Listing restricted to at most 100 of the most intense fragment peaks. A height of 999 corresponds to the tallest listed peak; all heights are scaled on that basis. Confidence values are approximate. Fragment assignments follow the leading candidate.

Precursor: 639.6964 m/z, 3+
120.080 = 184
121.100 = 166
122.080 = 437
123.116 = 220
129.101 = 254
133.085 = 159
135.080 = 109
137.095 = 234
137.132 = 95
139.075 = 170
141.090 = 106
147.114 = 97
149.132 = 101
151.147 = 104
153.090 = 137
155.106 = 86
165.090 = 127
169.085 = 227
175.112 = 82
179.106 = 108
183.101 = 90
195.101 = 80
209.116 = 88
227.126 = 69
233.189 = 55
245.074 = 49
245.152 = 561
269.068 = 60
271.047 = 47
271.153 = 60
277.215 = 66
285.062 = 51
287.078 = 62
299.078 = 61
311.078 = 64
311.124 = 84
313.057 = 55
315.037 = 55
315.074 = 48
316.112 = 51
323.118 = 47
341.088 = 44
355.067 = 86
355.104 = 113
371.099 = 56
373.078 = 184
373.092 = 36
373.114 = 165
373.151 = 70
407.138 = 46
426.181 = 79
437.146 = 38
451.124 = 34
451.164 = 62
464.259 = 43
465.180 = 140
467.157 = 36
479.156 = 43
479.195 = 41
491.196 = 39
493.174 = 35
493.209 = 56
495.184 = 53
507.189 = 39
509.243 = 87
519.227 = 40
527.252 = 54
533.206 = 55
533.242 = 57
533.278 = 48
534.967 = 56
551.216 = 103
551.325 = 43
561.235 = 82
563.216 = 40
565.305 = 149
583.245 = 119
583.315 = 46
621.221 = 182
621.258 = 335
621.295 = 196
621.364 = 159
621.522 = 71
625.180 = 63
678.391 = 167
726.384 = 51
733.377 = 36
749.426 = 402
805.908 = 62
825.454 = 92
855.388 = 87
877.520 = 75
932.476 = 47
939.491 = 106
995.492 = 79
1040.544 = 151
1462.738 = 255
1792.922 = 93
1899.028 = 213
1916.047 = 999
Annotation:
129.10: y1-H2O
147.11: y1
749.43: b13 2+
1040.54: b9-NH3
Interpretation: MAAKIRRDDEVIVLTGK isolated at M+2
ID confidence: unlikely, 25%

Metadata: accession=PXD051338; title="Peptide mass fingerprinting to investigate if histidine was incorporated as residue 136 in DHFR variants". Sample: Escherichia coli. Sample conditions: material: SDS-PAGE gel band of in vitro translated DHFR (PURE system); extract: in-gel Asp-N digest. Peptides were produced with Asp-N as the protease. The mass spectrometer was Orbitrap Exploris 480.